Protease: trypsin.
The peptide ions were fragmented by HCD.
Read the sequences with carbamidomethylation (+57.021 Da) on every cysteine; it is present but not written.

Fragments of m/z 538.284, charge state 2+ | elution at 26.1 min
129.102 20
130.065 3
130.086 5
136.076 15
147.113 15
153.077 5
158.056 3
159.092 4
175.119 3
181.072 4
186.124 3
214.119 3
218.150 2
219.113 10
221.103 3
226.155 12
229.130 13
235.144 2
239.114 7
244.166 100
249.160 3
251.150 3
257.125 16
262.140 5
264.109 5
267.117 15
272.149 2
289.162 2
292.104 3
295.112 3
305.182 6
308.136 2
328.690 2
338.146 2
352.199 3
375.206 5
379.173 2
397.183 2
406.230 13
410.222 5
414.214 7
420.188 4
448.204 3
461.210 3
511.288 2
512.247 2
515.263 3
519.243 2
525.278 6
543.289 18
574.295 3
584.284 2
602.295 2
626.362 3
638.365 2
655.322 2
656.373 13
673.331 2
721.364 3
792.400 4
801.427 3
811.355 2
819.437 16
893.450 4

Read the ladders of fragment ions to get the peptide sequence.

Precursor neutral mass is 1074.553 Da (m/z 538.284, charge state 2+).

The y ladder begins at 19.018 (water plus a proton) and is read from the C-terminus:
y1 147.113: +128.095 = K
y2 218.150: +71.037 = A
y3 305.182: +87.032 = S
y4 406.230: +101.048 = T
y5 543.289: +137.059 = H
y6 656.373: +113.084 = L/I
y7 819.437: +163.064 = Y
Intact peptide (MH+) less the final y ion: 256.12 = a gap consistent with Q + Q

b series (read from the N-terminus; start 1.007, a proton):
b(n) 158.056: +157.049 = a gap, not read here
b(n) 257.125: +99.069 = V
b(n) 420.188: +163.063 = Y

Reading, N- to C-terminus: <157.049>VYLHTSAK (unresolved stretches are given as masses). L = Leu or Ile.

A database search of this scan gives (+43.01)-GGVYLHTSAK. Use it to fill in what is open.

(+43.01)-GG weighs 157.049, for the gap of 157.049.
Peptide mass: 1074.546 Da (calculated).

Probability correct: 90%
Fragment matches: 129.102 [y1-H2O], 543.289 [y5], 819.437 [y7], 257.125 [b3], 147.113 [y1], 136.076 [Y immonium], 229.130 [a3], 656.373 [y6], 406.230 [y4], 414.214 [int(YLH)], 239.114 [b3-H2O], 525.278 [y5-H2O], 305.182 [y3], 130.086 [y1-NH3], 410.222 [y7 2+], 420.188 [b4], 515.263 [b5-H2O], 158.056 [b2], 801.427 [y7-H2O], 352.199 [int(LHT)], 272.149 [y5 2+], 218.150 [y2], 397.183 [int(HTSA)], 638.365 [y6-H2O], 328.690 [y6 2+]